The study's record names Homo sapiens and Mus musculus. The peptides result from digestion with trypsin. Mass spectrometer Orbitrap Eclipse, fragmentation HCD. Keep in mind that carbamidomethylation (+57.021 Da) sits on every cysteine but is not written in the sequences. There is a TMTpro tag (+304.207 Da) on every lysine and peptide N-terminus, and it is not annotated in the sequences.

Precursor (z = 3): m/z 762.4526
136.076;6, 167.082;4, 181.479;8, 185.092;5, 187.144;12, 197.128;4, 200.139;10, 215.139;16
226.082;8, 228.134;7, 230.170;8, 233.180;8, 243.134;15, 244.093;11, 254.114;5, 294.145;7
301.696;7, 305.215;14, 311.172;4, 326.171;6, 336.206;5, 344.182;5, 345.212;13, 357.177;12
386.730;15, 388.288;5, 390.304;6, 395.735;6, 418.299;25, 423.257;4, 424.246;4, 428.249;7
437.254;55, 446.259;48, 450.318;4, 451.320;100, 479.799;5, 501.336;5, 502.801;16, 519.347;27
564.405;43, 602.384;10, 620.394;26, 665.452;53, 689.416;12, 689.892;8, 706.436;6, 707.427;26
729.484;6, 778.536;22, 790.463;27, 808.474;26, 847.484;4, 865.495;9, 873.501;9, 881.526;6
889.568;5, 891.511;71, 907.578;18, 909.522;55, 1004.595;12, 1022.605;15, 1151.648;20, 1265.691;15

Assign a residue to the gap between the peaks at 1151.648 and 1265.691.
Taking the difference yields 114.043, in agreement with asparagine (N), residue mass 114.043.

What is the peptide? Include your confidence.
LTTSTTIENIEITIK
Match confidence: secure, 99%
Lower-ranked matches: none

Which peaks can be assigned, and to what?
187.144 -> int TI-CO, 197.128 -> int TI-H2O, 200.139 -> int NI-CO, 215.139 -> int TI, 226.082 -> int EN-H2O, 228.134 -> int NI, 243.134 -> int IE, 244.093 -> int EN, 305.215 -> cleaved tag, 326.171 -> int TIE-H2O, 344.182 -> int TIE, 357.177 -> int IEN, 390.304 -> a1, 418.299 -> b1, 451.320 -> y1, 501.336 -> b2-H2O, 519.347 -> b2, 564.405 -> y2, 602.384 -> b3-H2O, 620.394 -> b3, 665.452 -> y3, 689.416 -> b4-H2O, 707.427 -> b4, 778.536 -> y4, 790.463 -> b5-H2O, 808.474 -> b5, 881.526 -> a6, 889.568 -> y5-H2O, 891.511 -> b6-H2O, 907.578 -> y5, 909.522 -> b6, 1004.595 -> b7-H2O, 1022.605 -> b7, 1151.648 -> b8, 1265.691 -> b9

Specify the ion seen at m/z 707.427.
m/z 707.427 is due to b4, that is, the first 4 residues (LTTS), charge 1+.